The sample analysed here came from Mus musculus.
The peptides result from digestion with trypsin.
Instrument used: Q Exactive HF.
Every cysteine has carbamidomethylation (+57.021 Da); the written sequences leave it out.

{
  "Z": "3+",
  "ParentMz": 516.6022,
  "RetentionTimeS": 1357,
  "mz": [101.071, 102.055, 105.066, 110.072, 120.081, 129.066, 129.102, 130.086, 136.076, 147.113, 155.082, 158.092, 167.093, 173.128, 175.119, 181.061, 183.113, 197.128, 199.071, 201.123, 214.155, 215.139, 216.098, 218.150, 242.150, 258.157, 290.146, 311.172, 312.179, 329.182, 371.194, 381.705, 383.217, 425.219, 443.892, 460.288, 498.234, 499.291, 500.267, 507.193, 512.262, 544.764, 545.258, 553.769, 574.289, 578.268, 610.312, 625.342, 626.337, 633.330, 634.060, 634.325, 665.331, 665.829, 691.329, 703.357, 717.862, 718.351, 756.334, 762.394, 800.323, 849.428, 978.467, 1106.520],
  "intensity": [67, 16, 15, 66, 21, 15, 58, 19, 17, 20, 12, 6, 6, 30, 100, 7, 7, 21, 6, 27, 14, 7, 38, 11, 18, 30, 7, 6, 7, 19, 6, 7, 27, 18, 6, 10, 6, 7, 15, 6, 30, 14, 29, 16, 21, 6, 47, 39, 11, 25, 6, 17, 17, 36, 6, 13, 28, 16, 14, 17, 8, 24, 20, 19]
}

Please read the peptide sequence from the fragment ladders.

Precursor neutral mass is 1546.785 Da (m/z 516.6022, charge state 3+).

y-ion series, C-terminus onward, starting at 19.018 (water plus a proton):
y1 175.119: +156.101 = R
y2 312.179: +137.060 = H
y3 383.217: +71.038 = A
y4 512.262: +129.045 = E
y5 625.342: +113.080 = L/I
y6 762.394: +137.052 = H
y7 849.428: +87.034 = S
y8 978.467: +129.039 = E
y9 1106.520: +128.053 = Q
What is left from the last y ion to MH+: 441.27 = a gap, left open

b series, N-terminal end first, starting from the mass of a proton (1.007):
b2 201.123: +200.116 = perhaps L/I + S, or T + V (order unknown)
b3 329.182: +128.059 = Q

Across the two ladders, b 329.182 to the complement of y 1106.520: 113.10 = L/I

The steps fix [gap 200.116]QLQESHLEAHR, where a mass stands for residues that they leave open. L is written for L/I.

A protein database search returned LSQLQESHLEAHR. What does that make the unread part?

- LS: calculated 200.116, observed 200.116
Calculated mass 1546.785 Da; observed 1546.785 Da.

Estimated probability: 0.99
Labelled peaks: 101.071 Imm-Q; 102.055 Imm-E; 110.072 Imm-H; 158.092 y1-NH3; 173.128 a2; 175.119 y1; 183.113 b2-H2O; 201.123 b2; 214.155 QL-CO internal; 216.098 SQ internal; 242.150 QL internal; 311.172 b3-H2O; 312.179 y2; 329.182 b3; 371.194 LQE internal; 381.705 y6²⁺; 383.217 y3; 425.219 y7²⁺; 512.262 y4; 544.764 y9-H2O²⁺; 545.258 y9-NH3²⁺; 553.769 y9²⁺; 574.289 b10-H2O²⁺; 610.312 y10²⁺; 625.342 y5; 665.331 y11-H2O²⁺; 665.829 y11-NH3²⁺; 717.862 y12²⁺; 762.394 y6; 849.428 y7; 978.467 y8; 1106.520 y9